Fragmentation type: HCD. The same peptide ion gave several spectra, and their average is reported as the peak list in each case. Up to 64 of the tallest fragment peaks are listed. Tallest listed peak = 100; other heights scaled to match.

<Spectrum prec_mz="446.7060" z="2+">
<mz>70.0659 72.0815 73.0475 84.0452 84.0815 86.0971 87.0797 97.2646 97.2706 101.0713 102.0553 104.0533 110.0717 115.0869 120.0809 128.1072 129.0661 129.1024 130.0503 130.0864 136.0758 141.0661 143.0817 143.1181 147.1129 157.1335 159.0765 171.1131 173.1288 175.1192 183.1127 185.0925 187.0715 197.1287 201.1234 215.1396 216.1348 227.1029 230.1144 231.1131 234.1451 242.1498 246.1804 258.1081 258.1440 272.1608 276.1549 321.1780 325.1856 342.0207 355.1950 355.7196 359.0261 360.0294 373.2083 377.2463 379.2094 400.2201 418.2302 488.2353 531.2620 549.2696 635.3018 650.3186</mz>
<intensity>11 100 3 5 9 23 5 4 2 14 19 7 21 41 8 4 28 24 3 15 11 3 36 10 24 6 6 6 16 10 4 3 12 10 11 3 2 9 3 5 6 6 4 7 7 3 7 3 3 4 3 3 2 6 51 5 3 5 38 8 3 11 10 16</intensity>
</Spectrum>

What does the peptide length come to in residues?
Residue count: 8.

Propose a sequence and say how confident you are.
AGEFDPEK
Match confidence: 99%

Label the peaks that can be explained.
y1 (147.1129); y2 (276.1549); y3 (373.2083); y4 (488.2353); y5 (635.3018); b2 (129.0661); b3 (258.1081); y1-H2O (129.1024); y1-NH3 (130.0864); y2-H2O (258.1440); y3-H2O (355.1950); a2 (101.0713); a3 (230.1144); P immonium (70.0659); E-H2O immonium (84.0452); K-NH3 immonium (84.0815); E immonium (102.0553); F immonium (120.0809)

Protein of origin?
GTP pyrophosphokinase (relA, P0AG20), residues 12 to 19.

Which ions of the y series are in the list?
y1, y2, y3, y4 and y5.

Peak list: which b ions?
b2 and b3.

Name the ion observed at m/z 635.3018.
The ion y5 gives the peak at m/z 635.3018; it corresponds to the last 5 residues (FDPEK), charge 1+.